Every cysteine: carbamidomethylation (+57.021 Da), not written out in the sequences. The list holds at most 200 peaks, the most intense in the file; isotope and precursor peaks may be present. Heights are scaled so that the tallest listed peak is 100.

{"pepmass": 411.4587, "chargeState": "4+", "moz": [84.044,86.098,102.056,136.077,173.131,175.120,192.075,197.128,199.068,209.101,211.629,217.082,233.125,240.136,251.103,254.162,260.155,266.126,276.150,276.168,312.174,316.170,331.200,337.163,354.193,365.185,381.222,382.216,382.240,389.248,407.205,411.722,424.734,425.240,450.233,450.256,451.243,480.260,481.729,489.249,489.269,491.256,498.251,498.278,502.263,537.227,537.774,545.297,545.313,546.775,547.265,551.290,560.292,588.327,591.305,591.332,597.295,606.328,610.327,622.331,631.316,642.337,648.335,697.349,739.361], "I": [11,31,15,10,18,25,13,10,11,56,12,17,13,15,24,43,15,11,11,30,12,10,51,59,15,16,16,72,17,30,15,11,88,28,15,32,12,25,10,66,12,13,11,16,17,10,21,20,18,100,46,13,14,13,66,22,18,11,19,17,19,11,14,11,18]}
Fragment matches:
ion	m/z
y1 +R	175.120
y4^2 +STR	260.155
y5 +E	648.335
y6^2 +L	381.222
y7^2 +S	424.734
y8^2 +E	489.249
y9^2 +D	546.775
y10^2 +T	597.295
b2 +AH	209.101
b3 +Q	337.163
b4 +I	450.256
b5 +T	551.290
b5^2	276.150
b9^2	498.251
y5-17	631.316
y8-18^2	480.260
y9-18^2	537.774
p-17^4	407.205
imm. E-18	84.044
imm. L/I	86.098
imm. E	102.056
y7^2 M+1	425.240
Candidate: AHQITDESLESTRR
ID confidence: 0.99
PTMs: none | Precursor mass error: -0.8 ppm | Matched intensity: 45% | Cleavages seen: 10 of 13 | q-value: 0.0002 | Source protein: Synaptosomal-associated protein 23 (SNAP23, O00161) | Residues: 13-26 | Residues whose order the peaks leave open: A1-H2, S11-R13

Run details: The biological material was derived from Homo sapiens. The sample: strain: 414C2 induced pluripotent stem cell line; material: cells. Protease: trypsin. Note that the instrument was TripleTOF 5600.